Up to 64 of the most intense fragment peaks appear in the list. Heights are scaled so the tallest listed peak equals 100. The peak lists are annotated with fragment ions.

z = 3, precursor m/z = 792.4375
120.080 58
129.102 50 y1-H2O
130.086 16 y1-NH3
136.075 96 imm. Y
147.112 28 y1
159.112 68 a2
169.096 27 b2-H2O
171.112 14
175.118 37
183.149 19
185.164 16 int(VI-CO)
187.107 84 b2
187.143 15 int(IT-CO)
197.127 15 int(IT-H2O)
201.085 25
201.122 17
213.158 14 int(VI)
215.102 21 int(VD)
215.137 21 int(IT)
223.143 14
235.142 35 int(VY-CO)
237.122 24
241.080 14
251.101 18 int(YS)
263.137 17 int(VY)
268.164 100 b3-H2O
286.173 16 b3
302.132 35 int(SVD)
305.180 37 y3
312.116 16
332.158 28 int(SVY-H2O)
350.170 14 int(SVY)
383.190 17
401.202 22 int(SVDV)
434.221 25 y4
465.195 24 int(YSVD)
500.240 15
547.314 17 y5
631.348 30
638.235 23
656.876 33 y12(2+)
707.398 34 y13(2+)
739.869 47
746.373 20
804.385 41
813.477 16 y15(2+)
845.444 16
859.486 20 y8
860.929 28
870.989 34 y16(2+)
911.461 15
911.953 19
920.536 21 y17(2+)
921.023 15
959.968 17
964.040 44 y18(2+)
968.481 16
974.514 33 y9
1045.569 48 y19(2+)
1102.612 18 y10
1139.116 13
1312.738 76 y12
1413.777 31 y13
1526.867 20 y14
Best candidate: VSVYSVDVITPLKDVNVIEGTK
Reliability: 0.99
Runners-up: nothing close
Mods: none | Molecular formula: C107H179N25O35 | Monoisotopic mass: 2374.2995 Da | Error: -3.7 ppm | Cleavages seen: 16 of 21 | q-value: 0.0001 | Neutral mass: 2374.291 Da | Order not shown by the fragments: V1-S2, P11-L12, V15-V17, G20-T21

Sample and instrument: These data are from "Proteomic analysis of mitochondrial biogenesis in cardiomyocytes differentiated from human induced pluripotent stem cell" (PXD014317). The study's record names Homo sapiens and Mus musculus. Conditions of this sample: material: iPSC-derived cardiomyocytes; time: day 115 of differentiation; extract: mitochondria-enriched protein extract. Enzymatic digestion was performed using trypsin. Tandem mass spectra were obtained on Q Exactive.